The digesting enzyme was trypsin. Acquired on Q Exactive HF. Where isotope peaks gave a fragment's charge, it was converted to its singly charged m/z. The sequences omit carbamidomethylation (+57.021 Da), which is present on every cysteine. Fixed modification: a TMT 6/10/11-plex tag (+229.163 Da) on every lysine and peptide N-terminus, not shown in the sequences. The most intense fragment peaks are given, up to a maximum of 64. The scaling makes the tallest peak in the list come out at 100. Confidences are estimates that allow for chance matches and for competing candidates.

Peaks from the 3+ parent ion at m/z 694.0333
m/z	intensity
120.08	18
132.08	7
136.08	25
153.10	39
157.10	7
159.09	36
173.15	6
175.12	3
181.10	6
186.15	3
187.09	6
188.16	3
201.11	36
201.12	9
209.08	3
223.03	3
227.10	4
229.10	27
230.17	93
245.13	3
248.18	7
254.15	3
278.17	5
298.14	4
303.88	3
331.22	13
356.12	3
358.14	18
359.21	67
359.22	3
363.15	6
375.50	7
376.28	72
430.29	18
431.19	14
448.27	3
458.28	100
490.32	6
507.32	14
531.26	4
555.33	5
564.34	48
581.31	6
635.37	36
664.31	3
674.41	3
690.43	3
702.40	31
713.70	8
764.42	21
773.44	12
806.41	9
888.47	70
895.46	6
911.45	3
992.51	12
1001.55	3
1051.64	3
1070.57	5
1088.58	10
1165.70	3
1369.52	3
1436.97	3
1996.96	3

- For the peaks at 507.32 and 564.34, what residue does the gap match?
  The interval measures 57.02 and matches glycine (G), residue mass 57.02.

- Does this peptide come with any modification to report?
  Negative.

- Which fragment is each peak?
  376.28 [y1]; 507.32 [y2]; 564.34 [y3]; 635.37 [y4]; 764.42 [y5]; 895.46 [y6]; 992.51 [y7]; 359.21 [b1]; 458.28 [b2]; 555.33 [b3]; 702.40 [b4]; 773.44 [b5]; 888.47 [b6]; 1001.55 [b7]; 1088.58 [b8]; 1070.57 [b8-H2O]; 331.22 [a1]; 430.29 [a2]; 674.41 [a4]; 201.11 [internal PM-CO]; 201.12 [internal LS]; 229.10 [internal PM]; 245.13 [internal PF]; 358.14 [internal PME]; 431.19 [internal PFAD]; 120.08 [immonium F]; 230.17 [whole tag]

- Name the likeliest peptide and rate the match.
  EVPFADLSPMEAGMK (prob. 99%)

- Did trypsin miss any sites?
  None.

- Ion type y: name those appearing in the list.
  y1, y2, y3, y4, y5, y6 and y7.

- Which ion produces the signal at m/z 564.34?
  m/z 564.34 is y3: the last 3 residues (GMK), charge 1+.